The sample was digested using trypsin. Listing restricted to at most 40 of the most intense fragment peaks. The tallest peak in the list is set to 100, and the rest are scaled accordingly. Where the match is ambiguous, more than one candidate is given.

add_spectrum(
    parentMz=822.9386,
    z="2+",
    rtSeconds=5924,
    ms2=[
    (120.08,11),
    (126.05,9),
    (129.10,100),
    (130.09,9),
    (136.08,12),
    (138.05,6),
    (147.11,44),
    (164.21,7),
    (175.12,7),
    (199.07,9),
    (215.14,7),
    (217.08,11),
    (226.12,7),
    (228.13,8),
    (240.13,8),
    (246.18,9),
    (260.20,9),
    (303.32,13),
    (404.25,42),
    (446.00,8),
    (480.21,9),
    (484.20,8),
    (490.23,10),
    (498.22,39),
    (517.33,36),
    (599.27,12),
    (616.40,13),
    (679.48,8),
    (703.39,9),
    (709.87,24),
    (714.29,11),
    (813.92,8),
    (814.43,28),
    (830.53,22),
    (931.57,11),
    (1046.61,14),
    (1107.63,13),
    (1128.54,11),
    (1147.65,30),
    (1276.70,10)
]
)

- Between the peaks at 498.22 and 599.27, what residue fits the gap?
  The two peaks differ by 101.05; this matches threonine (T), residue mass 101.05.

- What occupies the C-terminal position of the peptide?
  Lysine, written K.

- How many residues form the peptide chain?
  15 residues long.

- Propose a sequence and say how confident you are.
  (pyro)-QEKETDTTLVIGTVK (prob. 0.99)

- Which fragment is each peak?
  y1 147.11
y2 246.18
y4 404.25
y5 517.33
y6 616.40
y8 830.53
y9 931.57
y10 1046.61
y11 1147.65
y12 1276.70
b4 498.22
b5 599.27
b6 714.29
b10 1128.54
y1-H2O 129.10
y1-NH3 130.09
b4-H2O 480.21
precursor-H2O 2+ 813.92
precursor-NH3 2+ 814.43
int(TD-H2O) 199.07
int(TL) 215.14
int(TD) 217.08

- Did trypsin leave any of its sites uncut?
  Uncut after K3; total 1.